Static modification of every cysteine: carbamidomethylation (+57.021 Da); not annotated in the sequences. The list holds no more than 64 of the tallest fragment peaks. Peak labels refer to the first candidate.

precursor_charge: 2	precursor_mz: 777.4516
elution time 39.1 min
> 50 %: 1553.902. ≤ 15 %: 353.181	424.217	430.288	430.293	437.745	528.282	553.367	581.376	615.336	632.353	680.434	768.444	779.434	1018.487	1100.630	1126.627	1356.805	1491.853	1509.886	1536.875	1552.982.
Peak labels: y3 = 430.29, y5 = 632.35, y7^2 = 437.75, b6 = 581.38, b7 = 680.43, y4-NH3 = 528.28, y5-NH3 = 615.34, y10-NH3 = 1126.63, precursor-H2O^2 = 768.44
Peptide: TPVLGLVELSDVRR (prob. 90%)
Matched intensity: 11%; Neutral mass: 1552.889 Da; Residues whose order the peaks leave open: T1-L6, E8-L9, S10-D11, V12-R14

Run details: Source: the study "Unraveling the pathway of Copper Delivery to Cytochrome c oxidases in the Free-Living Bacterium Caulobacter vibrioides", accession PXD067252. Sample origin: Caulobacter vibrioides NA1000. Recorded for this sample: strain: NA1000; material: whole cells. The enzyme used for digestion was trypsin. The experiment used timsTOF Pro as its mass spectrometer.